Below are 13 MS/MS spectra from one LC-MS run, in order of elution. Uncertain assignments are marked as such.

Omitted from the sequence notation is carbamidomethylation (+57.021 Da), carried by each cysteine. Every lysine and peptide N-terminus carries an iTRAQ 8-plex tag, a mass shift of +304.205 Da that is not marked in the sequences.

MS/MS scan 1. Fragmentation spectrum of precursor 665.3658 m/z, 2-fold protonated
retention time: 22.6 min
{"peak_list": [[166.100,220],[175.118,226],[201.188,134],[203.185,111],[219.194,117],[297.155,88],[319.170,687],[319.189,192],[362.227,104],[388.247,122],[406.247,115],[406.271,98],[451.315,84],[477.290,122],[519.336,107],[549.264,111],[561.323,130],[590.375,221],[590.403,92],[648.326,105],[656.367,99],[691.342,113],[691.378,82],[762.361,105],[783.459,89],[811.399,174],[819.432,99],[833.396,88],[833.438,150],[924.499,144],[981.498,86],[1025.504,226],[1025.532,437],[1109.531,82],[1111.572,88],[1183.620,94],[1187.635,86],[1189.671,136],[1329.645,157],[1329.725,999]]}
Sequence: TIYTIDGSR
Confidence in the match: very strong
Molecular formula: C51[13C]7H96N15[15N]O19 | Measured neutral mass: 1328.717 Da
Marked peaks: 175.118 [y1], 319.170 [y3], 648.326 [y6], 811.399 [y7], 519.336 [b2], 783.459 [b4], 656.367 [p-H2O^2], 1329.725 [p]

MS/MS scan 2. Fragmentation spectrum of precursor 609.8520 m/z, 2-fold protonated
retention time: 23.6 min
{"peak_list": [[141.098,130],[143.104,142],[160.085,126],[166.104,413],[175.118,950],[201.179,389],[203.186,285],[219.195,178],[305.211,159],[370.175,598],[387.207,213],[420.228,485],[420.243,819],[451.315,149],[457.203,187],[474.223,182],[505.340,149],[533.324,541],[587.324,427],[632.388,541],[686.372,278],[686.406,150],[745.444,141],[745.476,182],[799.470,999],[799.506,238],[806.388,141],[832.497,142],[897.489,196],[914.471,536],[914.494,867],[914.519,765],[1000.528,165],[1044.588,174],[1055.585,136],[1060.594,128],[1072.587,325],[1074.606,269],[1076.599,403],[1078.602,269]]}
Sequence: DLVLSPDR
Confidence in the match: very strong
Molecular formula: C46[13C]7H91N14[15N]O17 | Measured neutral mass: 1217.689 Da
Marked peaks: 175.118 [y1], 474.223 [y4], 587.324 [y5], 686.372 [y6], 799.470 [y7], 420.243 [b1], 533.324 [b2], 632.388 [b3], 745.476 [b4], 832.497 [b5], 1044.588 [b7], 370.175 [y3-NH3], 457.203 [y4-NH3], 305.211 [intact tag]

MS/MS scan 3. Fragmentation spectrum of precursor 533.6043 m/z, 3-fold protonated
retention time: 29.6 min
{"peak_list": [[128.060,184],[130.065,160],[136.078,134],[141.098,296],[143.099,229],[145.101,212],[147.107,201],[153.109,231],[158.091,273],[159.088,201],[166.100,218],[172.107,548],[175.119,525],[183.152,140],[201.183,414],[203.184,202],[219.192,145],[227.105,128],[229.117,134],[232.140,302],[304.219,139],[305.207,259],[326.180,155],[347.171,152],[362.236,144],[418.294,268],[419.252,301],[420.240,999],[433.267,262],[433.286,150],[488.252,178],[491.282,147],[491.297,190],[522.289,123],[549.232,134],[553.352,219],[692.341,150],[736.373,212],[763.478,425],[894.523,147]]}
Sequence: QLTEMGFPESR
Confidence in the match: weak
Measured neutral mass: 1597.791 Da
Marked peaks: 175.119 [y1], 488.252 [y4], 692.341 [y6], 433.267 [b1], 158.091 [y1-NH3]

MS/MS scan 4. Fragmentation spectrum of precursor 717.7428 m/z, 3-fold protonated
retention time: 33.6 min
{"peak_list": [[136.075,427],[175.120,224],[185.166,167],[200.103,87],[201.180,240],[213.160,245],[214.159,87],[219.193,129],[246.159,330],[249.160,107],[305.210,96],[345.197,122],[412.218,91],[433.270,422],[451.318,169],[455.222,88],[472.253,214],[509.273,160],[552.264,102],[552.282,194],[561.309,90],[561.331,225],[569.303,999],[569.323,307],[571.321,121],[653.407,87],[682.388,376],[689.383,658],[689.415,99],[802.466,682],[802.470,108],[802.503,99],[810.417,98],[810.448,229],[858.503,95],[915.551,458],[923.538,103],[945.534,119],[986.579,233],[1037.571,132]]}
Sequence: QQQLLAQNLQLPPEAR
Confidence in the match: very strong
Molecular formula: C87[13C]7H159N28[15N]O28 | Measured neutral mass: 2150.207 Da
Marked peaks: 175.120 [y1], 246.159 [y2], 472.253 [y4], 569.303 [y5], 682.388 [y6], 810.448 [y7], 923.538 [y8], 1037.571 [y9], 433.270 [b1], 561.331 [b2], 689.383 [b3], 802.470 [b4], 915.551 [b5], 986.579 [b6], 455.222 [y4-NH3], 552.282 [y5-NH3], 200.103 [int AQ], 305.210 [intact tag]

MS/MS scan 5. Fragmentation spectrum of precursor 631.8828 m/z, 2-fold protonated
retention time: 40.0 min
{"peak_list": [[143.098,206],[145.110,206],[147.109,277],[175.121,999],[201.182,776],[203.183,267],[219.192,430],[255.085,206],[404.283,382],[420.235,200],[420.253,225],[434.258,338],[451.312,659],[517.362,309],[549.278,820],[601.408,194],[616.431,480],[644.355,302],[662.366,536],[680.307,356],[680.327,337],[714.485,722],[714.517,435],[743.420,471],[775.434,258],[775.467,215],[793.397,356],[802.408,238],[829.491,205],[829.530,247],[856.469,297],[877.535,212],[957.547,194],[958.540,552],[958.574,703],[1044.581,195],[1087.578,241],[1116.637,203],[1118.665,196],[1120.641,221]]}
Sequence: EDLILSLR
Confidence in the match: very strong
Molecular formula: C49[13C]7H99N14[15N]O17 | Measured neutral mass: 1261.751 Da
Marked peaks: 175.121 [y1], 601.408 [y5], 714.485 [y6], 829.530 [y7], 434.258 [b1], 549.278 [b2], 662.366 [b3], 775.467 [b4], 644.355 [b3-H2O], 957.547 [b6-H2O]

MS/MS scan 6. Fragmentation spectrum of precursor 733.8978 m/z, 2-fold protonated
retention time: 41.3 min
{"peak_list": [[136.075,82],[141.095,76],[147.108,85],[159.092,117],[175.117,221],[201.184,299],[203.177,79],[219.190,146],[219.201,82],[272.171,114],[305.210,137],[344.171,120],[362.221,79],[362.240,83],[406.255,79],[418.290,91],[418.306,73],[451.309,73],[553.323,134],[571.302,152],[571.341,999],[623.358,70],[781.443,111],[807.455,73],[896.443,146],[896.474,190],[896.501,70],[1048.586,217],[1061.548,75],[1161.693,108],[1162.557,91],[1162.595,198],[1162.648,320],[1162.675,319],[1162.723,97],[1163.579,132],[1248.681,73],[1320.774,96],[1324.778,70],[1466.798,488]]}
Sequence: TFLDDPIWR
Confidence in the match: very strong
Molecular formula: C62[13C]7H103N16[15N]O18 | Measured neutral mass: 1465.781 Da
Marked peaks: 175.117 [y1], 571.341 [y4], 1061.548 [y8], 406.255 [b1], 553.323 [b2], 781.443 [b4], 896.474 [b5], 344.171 [y2-NH3], 1466.798 [p], 159.092 [Imm-W]

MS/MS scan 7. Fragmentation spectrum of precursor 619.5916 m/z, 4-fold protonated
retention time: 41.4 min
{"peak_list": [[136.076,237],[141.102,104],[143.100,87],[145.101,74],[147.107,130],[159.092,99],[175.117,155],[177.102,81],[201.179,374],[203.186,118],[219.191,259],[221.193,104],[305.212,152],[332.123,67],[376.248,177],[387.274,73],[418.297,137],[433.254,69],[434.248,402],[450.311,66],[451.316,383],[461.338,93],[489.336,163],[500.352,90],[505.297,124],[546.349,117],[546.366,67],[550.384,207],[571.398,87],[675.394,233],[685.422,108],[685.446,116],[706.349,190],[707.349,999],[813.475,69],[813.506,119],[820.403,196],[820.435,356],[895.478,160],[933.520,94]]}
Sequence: EASDIILTDDNFSSIVK
Confidence in the match: strong
Molecular formula: C95[13C]14H179N25[15N]2O37 | Measured neutral mass: 2474.337 Da
Marked peaks: 451.316 [y1], 550.384 [y2], 434.248 [b1], 505.297 [b2], 707.349 [b4], 820.435 [b5], 933.520 [b6], 305.212 [intact tag]

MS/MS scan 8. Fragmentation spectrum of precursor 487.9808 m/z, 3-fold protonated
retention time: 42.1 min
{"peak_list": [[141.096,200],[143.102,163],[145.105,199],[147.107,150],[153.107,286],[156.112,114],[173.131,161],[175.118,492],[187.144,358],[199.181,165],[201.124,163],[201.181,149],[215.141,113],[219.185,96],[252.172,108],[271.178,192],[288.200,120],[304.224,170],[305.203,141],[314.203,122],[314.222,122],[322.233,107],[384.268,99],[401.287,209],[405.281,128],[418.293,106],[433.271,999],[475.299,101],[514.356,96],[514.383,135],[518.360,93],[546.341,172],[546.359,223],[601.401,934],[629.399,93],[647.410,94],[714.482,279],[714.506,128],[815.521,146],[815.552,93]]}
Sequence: QLTTISLIIR
Confidence in the match: very strong
Molecular formula: C59[13C]7H120N17[15N]O18 | Measured neutral mass: 1460.921 Da
Marked peaks: 175.118 [y1], 288.200 [y2], 401.287 [y3], 601.401 [y5], 714.482 [y6], 815.521 [y7], 433.271 [b1], 546.359 [b2], 647.410 [b3], 271.178 [y2-NH3], 384.268 [y3-NH3], 629.399 [b3-H2O], 405.281 [a1], 518.360 [a2], 201.124 [int IS]

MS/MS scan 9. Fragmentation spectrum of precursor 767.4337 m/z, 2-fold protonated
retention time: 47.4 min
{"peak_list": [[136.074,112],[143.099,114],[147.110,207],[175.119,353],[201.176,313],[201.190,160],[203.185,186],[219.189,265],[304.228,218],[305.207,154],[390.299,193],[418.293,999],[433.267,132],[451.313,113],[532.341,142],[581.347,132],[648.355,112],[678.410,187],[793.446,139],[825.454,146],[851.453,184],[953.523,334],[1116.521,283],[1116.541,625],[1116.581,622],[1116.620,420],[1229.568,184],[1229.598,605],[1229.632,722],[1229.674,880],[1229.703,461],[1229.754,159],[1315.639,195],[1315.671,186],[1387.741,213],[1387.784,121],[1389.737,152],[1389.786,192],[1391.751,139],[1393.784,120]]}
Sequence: LYQFSFVGLR
Confidence in the match: strong
Molecular formula: C67[13C]7H112N17[15N]O17 | Measured neutral mass: 1532.853 Da
Marked peaks: 175.119 [y1], 825.454 [y7], 953.523 [y8], 1116.581 [y9], 418.293 [b1], 1229.632 [b8-NH3], 390.299 [a1], 136.074 [Imm-Y]

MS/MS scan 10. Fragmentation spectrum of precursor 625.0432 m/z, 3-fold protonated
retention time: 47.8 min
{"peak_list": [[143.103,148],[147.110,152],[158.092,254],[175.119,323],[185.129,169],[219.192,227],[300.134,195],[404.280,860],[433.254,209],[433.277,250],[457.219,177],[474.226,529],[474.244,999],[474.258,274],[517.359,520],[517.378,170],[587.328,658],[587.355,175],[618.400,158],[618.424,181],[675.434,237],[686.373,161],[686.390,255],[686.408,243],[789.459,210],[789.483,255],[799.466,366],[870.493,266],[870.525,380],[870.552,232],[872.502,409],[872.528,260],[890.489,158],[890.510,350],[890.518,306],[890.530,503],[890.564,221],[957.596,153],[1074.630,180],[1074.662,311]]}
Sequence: VLTGNTIALVLGGGGAR
Confidence in the match: very strong
Molecular formula: C75[13C]7H145N24[15N]O24 | Measured neutral mass: 1872.108 Da
Marked peaks: 175.119 [y1], 474.244 [y6], 587.328 [y7], 686.390 [y8], 799.466 [y9], 870.525 [y10], 404.280 [b1], 517.359 [b2], 618.424 [b3], 675.434 [b4], 789.483 [b5], 890.530 [b6], 1074.630 [b8], 158.092 [y1-NH3], 457.219 [y6-NH3], 872.502 [b6-H2O], 185.129 [int IA]

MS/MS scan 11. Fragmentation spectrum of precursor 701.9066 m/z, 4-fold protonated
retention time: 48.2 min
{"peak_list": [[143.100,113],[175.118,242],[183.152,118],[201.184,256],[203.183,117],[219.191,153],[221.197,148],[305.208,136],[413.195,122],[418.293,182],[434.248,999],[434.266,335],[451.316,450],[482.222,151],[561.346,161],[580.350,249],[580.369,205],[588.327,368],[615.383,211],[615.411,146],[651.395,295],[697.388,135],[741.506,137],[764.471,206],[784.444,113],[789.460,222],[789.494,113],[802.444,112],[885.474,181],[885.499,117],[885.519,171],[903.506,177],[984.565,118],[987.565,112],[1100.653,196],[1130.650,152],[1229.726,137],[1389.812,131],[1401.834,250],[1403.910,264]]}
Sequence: LGLLGDEQVPRAESVVDALSK
Confidence in the match: strong
Molecular formula: C109[13C]14H210N32[15N]2O39 | Measured neutral mass: 2803.597 Da
Marked peaks: 451.316 [y1], 418.293 [b1], 1130.650 [b8], 1229.726 [b9], 885.499 [b14^2], 984.565 [b16^2]

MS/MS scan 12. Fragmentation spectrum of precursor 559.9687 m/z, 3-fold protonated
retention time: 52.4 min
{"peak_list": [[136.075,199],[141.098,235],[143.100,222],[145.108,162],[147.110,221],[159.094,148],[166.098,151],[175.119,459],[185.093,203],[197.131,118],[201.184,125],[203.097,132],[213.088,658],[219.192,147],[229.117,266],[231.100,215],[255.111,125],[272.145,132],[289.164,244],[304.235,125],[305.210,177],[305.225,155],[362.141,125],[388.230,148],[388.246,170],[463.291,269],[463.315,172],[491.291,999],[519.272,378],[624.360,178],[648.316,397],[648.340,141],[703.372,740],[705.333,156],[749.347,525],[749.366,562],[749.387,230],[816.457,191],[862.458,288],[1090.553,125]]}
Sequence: WPDLLTEMVNR
Confidence in the match: very strong
Molecular formula: C68[13C]7H120N19[15N]O21S | Measured neutral mass: 1676.884 Da
Marked peaks: 175.119 [y1], 289.164 [y2], 388.230 [y3], 519.272 [y4], 648.316 [y5], 749.366 [y6], 862.458 [y7], 1090.553 [y9], 491.291 [b1], 703.372 [b3], 816.457 [b4], 463.291 [a1], 185.093 [int PD-CO], 213.088 [int PD], 229.117 [int DL], 231.100 [int TE], 362.141 [int TEM], 159.094 [Imm-W]

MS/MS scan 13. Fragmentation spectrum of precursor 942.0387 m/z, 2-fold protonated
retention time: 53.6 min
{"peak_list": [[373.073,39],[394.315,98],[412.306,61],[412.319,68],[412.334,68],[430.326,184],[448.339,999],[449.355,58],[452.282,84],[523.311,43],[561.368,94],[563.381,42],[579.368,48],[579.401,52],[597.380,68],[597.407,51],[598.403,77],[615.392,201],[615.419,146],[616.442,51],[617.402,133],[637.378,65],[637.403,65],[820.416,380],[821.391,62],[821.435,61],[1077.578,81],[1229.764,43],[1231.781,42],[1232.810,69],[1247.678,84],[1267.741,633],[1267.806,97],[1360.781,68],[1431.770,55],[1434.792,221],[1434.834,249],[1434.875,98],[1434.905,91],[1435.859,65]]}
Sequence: FALGLSGGSLVSMLAR
Confidence in the match: strong
Molecular formula: C77[13C]7H143N22[15N]O23S | Measured neutral mass: 1882.063 Da
Marked peaks: 1077.578 [y11], 1247.678 [y13], 1360.781 [y14], 452.282 [b1], 523.311 [b2]

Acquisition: Sample from Felis catus. Digestion: trypsin. Recorded on TripleTOF 5600.